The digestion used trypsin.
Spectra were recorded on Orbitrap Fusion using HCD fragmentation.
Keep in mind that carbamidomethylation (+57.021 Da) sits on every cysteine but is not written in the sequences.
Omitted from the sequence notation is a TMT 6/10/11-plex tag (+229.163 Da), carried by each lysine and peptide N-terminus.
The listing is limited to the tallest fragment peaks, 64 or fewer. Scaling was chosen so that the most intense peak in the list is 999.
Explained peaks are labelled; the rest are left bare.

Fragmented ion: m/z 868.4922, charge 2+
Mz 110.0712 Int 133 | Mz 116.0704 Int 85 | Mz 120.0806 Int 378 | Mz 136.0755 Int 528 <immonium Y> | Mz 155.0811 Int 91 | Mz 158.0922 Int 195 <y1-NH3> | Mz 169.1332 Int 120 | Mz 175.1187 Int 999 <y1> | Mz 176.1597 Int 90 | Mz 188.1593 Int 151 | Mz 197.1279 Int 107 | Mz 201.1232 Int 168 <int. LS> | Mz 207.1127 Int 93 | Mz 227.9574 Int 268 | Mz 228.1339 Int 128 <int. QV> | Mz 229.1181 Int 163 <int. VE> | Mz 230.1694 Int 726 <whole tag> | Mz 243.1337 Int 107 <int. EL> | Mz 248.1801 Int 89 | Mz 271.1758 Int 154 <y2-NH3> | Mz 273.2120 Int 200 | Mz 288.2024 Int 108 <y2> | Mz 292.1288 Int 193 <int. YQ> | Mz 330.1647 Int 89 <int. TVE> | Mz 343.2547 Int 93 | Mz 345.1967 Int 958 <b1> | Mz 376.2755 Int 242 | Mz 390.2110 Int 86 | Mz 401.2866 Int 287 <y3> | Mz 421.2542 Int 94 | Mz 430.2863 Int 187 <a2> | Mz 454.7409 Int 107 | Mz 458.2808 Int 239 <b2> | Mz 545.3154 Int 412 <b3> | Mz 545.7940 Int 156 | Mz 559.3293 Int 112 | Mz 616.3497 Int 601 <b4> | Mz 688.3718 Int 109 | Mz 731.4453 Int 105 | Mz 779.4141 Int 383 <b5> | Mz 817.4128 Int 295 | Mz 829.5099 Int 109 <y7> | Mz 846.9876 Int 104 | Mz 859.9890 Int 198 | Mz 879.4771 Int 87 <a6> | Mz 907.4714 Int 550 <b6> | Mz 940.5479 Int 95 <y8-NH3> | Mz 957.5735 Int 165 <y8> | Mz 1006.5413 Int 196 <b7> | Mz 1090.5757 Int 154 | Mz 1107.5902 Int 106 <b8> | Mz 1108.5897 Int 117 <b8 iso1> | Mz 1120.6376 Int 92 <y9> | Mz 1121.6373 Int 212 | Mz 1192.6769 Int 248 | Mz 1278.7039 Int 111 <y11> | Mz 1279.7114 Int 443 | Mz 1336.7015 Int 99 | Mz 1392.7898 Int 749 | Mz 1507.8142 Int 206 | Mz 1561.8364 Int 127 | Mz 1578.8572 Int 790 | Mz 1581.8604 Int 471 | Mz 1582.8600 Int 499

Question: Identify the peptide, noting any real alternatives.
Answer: DLSAYQVTVELLR
Match probability: 99%
Lower-ranked matches: none found